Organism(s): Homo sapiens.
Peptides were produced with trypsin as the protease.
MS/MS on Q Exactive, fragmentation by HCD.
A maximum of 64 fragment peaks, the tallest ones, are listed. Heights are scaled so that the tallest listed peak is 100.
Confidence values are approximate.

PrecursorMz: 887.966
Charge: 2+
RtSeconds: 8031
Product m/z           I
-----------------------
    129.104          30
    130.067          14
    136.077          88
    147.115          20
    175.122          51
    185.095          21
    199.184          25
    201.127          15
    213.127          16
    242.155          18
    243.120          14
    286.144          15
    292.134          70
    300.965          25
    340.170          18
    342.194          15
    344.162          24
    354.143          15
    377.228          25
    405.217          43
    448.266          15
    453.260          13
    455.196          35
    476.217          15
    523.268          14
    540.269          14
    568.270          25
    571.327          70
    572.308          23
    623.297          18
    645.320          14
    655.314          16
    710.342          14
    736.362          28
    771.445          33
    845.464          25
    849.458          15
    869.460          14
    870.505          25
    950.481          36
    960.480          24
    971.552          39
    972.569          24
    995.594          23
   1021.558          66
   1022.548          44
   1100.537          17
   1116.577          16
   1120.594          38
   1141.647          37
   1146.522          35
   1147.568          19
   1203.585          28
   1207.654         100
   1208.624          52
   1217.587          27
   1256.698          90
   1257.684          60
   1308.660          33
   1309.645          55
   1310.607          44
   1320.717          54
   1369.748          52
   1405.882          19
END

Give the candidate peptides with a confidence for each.
DPNQLSVATLLFEGDR [confident]

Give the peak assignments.
1207.654 y11
1021.558 y9
1320.717 y12
175.122 y1
1022.548 b10-NH3
1120.594 y10
950.481 y8
455.196 b4
736.362 y6
568.270 b5
185.095 a2
623.297 y5
655.314 b6
476.217 y4
849.458 y7